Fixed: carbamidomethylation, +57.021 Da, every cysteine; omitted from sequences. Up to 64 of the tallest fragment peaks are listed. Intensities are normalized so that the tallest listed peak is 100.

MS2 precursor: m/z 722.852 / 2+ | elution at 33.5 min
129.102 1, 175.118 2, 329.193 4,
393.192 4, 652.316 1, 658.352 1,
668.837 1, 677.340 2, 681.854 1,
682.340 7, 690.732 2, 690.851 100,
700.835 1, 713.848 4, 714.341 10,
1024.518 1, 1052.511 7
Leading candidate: RAGHTEATIDM[+15.9949]AR (high, 90%)
Calculated mass: 1443.6889 Da | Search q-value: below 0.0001 | Measured neutral mass: 1443.689 Da | Residues whose order the peaks leave open: R1-E6, A7-D10, M11-A12
Assignments: 175.118 y1, 329.193 y3-64, 393.192 y3, 652.316 b6, 658.352 y6-64, 690.851 p-64(2+), 713.848 p-18(2+), 714.341 p-17(2+), 1024.518 a10, 1052.511 b10

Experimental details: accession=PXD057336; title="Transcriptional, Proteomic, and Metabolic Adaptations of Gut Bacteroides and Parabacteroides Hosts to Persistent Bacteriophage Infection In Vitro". Proteolytic enzyme: trypsin. Acquisition: HCD on Orbitrap Exploris 480.